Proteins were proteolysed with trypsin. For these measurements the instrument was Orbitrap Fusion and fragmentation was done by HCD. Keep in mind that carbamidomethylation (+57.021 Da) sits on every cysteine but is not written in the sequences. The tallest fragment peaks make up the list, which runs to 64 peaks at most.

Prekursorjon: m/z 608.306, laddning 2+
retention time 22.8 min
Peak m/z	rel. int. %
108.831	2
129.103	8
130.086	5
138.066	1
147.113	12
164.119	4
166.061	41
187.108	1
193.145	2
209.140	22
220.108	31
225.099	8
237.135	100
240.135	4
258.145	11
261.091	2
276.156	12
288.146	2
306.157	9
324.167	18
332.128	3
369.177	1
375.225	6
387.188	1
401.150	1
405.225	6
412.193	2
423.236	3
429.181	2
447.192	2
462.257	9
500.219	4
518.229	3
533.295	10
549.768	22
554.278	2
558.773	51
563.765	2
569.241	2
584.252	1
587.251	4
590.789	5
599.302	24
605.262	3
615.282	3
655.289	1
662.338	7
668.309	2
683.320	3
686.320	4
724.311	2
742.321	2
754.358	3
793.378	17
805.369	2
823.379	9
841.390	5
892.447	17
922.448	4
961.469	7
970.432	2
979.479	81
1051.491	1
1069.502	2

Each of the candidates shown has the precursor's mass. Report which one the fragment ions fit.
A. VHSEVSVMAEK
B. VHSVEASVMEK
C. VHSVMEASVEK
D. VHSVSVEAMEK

VHSVMEASVEK, choice C. The matched b and y ions number 8 for A, 10 for B, 18 for C and 10 for D.

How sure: secure, 99%
Ion assignments:
129.103 → y1-18
130.086 → y1-17
147.113 → y1
187.108 → internal SV
209.140 → a2
225.099 → internal HS
237.135 → b2
258.145 → y2-18
261.091 → internal ME
276.156 → y2
306.157 → b3-18
324.167 → b3
332.128 → internal MEA
375.225 → y3
387.188 → internal EASV
405.225 → b4-18
412.193 → b8-18(2+)
423.236 → b4
447.192 → internal SVME
462.257 → y4
533.295 → y5
549.768 → y10-18(2+)
554.278 → b5
558.773 → y10(2+)
599.302 → p-18(2+)
662.338 → y6
683.320 → b6
754.358 → b7
793.378 → y7
823.379 → b8-18
841.390 → b8
892.447 → y8
922.448 → b9-18
961.469 → y9-18
979.479 → y9
1051.491 → b10-18
1069.502 → b10